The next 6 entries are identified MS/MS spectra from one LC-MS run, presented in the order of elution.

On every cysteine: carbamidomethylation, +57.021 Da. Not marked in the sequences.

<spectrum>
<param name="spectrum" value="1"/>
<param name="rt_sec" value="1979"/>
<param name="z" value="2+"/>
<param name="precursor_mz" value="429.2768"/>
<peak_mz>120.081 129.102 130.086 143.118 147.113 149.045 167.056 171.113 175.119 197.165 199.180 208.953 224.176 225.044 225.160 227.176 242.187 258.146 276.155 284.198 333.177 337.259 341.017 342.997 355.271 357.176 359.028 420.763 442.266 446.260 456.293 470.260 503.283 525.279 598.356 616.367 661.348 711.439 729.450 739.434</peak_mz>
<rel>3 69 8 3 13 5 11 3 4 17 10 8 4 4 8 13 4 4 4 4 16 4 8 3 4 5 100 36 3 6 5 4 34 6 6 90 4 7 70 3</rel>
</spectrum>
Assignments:
mz,ion
129.102,y1-H2O+
130.086,y1-NH3+
143.118,internal LG-CO
147.113,y1+
171.113,internal LG
199.180,internal LL-CO
224.176,b2-H2O+
225.160,b2-NH3+
227.176,internal LL
242.187,b2+
258.146,y2-H2O+
276.155,y2+
284.198,internal LLG
333.177,y3+
337.259,b3-H2O+
355.271,b3+
357.176,internal GLGQ(deam)
420.763,parent-NH3++
446.260,y4+
503.283,y5+
616.367,y6+
711.439,b7+
729.450,y7+
Leading candidate: KLLGLGQ(deam)K [99%]
Calculated mass: 856.5382 Da | From protein: Nuclear autoantigenic sperm protein (NASP, P49321) | Protein's organism: Homo sapiens | Order not shown by the fragments: none

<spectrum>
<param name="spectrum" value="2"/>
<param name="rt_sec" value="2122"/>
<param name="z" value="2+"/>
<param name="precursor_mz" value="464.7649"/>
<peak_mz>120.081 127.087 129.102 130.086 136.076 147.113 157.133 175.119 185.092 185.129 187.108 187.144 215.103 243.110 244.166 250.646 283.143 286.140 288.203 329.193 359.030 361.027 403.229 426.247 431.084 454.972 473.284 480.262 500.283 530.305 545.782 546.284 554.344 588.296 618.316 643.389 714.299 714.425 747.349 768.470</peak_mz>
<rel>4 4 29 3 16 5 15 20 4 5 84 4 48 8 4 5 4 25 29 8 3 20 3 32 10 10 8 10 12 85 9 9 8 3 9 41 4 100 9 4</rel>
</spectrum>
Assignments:
mz,ion
157.133,internal AL-CO
175.119,y1+
185.129,internal AL
187.108,a2+
215.103,b2+
243.110,internal GNA
286.140,b3+
288.203,y2+
473.284,y4+
530.305,y5+
643.389,y6+
714.425,y7+
Leading candidate: N(deam)VALGNAIR [99%]
Calculated mass: 927.5138 Da | From protein: Importin-4 (IPO4, Q8TEX9) | Protein's organism: Homo sapiens | Order not shown by the fragments: N1-V2, N6-A7

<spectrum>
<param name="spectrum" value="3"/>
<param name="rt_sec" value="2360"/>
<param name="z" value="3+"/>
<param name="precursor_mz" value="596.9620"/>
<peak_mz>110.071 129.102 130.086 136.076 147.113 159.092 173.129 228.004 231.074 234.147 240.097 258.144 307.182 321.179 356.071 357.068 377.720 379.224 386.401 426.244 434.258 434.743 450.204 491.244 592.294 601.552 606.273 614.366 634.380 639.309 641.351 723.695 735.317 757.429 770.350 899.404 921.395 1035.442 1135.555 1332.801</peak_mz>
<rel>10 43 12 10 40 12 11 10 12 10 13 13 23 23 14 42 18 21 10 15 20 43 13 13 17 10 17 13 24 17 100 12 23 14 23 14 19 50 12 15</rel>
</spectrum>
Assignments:
mz,ion
110.071,H immonium
129.102,y1-H2O+
130.086,y1-NH3+
147.113,y1+
159.092,W immonium
173.129,a2+
258.144,y2-H2O+
321.179,b5++
377.720,b6++
434.743,b7++
491.244,y4+
606.273,y5+
641.351,b5+
735.317,y6+
921.395,y7+
1035.442,y8+
Leading candidate: VTRFHINWEDNTEK [99%]
Calculated mass: 1787.8591 Da | From protein: Histone chaperone ASF1A (ASF1A, Q9Y294) | Protein's organism: Homo sapiens | Order not shown by the fragments: V1-H5, N11-E13

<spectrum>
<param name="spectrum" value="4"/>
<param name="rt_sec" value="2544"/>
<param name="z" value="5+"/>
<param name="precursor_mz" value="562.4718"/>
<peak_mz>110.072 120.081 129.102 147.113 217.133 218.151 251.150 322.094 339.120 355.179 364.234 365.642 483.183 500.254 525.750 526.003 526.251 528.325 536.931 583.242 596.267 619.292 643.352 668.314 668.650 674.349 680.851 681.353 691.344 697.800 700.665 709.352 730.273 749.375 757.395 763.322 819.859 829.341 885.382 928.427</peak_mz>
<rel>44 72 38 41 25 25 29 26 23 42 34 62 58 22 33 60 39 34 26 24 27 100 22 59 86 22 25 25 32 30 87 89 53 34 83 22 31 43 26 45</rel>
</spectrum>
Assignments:
mz,ion
110.072,H immonium
120.081,F immonium
129.102,y1-H2O+
147.113,y1+
218.151,y2+
251.150,internal IH
355.179,b6++
364.234,b3+
483.183,internal HTED
525.750,b9-NH3++
526.251,b9-NH3++ isotope
619.292,y15+++
668.314,y16+++
668.650,y16+++ isotope
680.851,y11++
681.353,a6+
691.344,b6-H2O+
700.665,y17+++
709.352,b6+
749.375,y12++
928.427,y15++
Leading candidate: LIHTEDPFNDEHQERQEVEMLAK [90%]
Calculated mass: 2807.3185 Da | From protein: Ubinuclein-2 (UBN2, Q6ZU65) | Protein's organism: Homo sapiens | Order not shown by the fragments: L1-H3, T4-D6, N9-E11, Q13-L21

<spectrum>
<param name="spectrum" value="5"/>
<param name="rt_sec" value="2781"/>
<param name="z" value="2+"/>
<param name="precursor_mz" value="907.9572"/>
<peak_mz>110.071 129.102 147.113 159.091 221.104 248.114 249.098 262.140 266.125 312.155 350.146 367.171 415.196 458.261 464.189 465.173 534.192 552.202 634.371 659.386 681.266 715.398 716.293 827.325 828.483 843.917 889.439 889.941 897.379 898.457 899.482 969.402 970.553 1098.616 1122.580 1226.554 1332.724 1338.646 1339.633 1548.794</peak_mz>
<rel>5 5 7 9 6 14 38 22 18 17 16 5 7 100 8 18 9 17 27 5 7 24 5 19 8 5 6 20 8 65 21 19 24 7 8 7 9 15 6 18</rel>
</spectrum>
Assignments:
mz,ion
110.071,H immonium
129.102,y1-H2O+
147.113,y1+
248.114,b2-H2O+
249.098,b2-NH3+
262.140,y2+
266.125,b2+
312.155,internal PVD
350.146,b3-NH3+
367.171,b3+
458.261,y4+
464.189,b4-H2O+
465.173,b4-NH3+
552.202,b5-NH3+
715.398,y7+
716.293,b6+
827.325,b7-NH3+
828.483,y8+
897.379,b8-H2O+
898.457,parent-H2O++
969.402,b9-NH3+
970.553,y10+
1098.616,y11+
1226.554,b12-NH3+
1332.724,y13+
1338.646,b13-H2O+
1339.633,b13-NH3+
1548.794,y15+
Leading candidate: QHTDSFQAALGSLPVDK as its M+1 isotope [90%]
Calculated mass: 1812.9006 Da | From protein: Importin-4 (IPO4, Q8TEX9) | Protein's organism: Homo sapiens | Order not shown by the fragments: Q1-H2, S5-F6, G11-L13, P14-V15

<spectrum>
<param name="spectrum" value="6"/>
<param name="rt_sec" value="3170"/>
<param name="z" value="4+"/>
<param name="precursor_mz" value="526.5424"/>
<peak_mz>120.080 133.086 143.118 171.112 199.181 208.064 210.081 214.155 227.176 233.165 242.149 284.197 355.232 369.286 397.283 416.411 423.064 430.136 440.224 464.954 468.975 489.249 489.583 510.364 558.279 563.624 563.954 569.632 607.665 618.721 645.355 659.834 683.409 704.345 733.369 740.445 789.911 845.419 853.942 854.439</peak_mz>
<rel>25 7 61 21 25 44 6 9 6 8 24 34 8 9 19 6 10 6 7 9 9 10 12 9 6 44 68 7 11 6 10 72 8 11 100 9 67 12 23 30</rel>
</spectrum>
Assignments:
mz,ion
120.080,F immonium
143.118,a2+
171.112,b2+
199.181,internal IL-CO
214.155,internal LQ-CO
227.176,internal IL
242.149,internal LQ
284.197,b3+
355.232,internal LLQ
369.286,a4+
397.283,b4+
440.224,y12+++
489.249,y13+++
489.583,y13+++ isotope
569.632,y15+++
659.834,y12++
704.345,y6+
733.369,y13++
789.911,y14++
845.419,y15-NH3++
853.942,y15++
854.439,y15++ isotope
Leading candidate: GILLQLFGGTRKDFSHTGR [90%]
Calculated mass: 2102.1385 Da | From protein: DNA replication licensing factor MCM4 (MCM4, P33991) | Protein's organism: Homo sapiens | Order not shown by the fragments: G1-I2, G8-D13, F14-R19

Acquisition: The analysed material came from Homo sapiens. The peptides come from proteins digested with trypsin. The fragmentation method was HCD.